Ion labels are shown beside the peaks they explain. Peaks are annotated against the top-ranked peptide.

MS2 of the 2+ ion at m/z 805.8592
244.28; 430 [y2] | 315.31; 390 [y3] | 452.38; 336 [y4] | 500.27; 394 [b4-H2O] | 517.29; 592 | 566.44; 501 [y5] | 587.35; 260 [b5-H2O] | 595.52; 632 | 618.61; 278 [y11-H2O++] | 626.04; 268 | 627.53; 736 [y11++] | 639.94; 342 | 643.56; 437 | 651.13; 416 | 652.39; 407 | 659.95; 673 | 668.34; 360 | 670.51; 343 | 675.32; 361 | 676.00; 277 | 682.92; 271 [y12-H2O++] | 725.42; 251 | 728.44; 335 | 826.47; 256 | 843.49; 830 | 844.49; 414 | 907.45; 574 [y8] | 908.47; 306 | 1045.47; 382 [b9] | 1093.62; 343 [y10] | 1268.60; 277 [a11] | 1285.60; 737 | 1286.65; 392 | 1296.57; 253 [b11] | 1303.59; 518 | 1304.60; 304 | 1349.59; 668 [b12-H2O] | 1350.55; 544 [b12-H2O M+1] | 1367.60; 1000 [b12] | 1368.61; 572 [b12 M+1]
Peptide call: EVEC(+57.02)SVM(+15.99)GHNHAPK
How sure: 99%
Modifications: carbamidomethylation on C4 and oxidation on M7; Elemental formula: C65H103N21O23S2; Intensity explained: 46%; Cleavages seen: 7 of 13; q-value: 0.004; Order taken from the database: E1-E3, S5-V6, M7-H9, P13-K14

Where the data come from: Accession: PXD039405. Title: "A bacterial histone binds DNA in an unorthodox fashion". Whole cell extracts or sucrose-gradient fractions digested with LysC/trypsin (iST PreOmics kit); nano-LC C18 with DMSO/formic acid gradients; data-dependent positive mode on Q Exactive (HCD) or LTQ Orbitrap Velos (CID); MaxQuant label-free quantification. Sample details: organism: Bdellovibrio bacteriovorus; material: cells; extract: sucrose gradient top fraction (soluble cytosolic proteins); method: LTQ Orbitrap Velos, CID, 120 min stepped gradient. Enzymatic digestion was performed using trypsin. Fragmentation | CID. Fragments were measured at unit resolution, so match them within 0.5 m/z.